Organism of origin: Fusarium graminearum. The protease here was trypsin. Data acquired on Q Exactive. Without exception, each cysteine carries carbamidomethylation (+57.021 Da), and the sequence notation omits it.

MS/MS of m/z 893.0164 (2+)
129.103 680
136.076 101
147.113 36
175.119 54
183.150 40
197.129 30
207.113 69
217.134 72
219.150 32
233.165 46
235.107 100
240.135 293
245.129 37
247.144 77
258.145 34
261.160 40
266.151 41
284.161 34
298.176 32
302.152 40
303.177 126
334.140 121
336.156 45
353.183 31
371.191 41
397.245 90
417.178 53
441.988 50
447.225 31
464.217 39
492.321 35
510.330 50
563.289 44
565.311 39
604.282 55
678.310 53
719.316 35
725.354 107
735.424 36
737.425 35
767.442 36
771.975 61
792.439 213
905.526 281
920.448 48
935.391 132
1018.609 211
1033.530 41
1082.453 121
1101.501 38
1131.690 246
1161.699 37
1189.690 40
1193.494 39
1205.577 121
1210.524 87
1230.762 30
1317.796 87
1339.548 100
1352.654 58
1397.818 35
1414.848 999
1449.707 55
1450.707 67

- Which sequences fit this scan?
  (ac)-AEKPSVLIIGGLGYIGR
Posterior probability: 0.99

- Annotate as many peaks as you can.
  [(175.119, "y1"), (565.311, "y5"), (735.424, "y7"), (792.439, "y8"), (905.526, "y9"), (1018.609, "y10"), (1131.690, "y11"), (1230.762, "y12"), (1317.796, "y13"), (1414.848, "y14"), (771.975, "y15^2+"), (371.191, "b3"), (1397.818, "y14-NH3"), (353.183, "b3-H2O"), (240.135, "internal EK-H2O"), (258.145, "internal EK"), (266.151, "internal PSV-H2O"), (284.161, "internal PSV"), (397.245, "internal PSVL"), (510.330, "internal PSVLI"), (136.076, "imm(Y)")]

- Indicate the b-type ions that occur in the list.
  b3.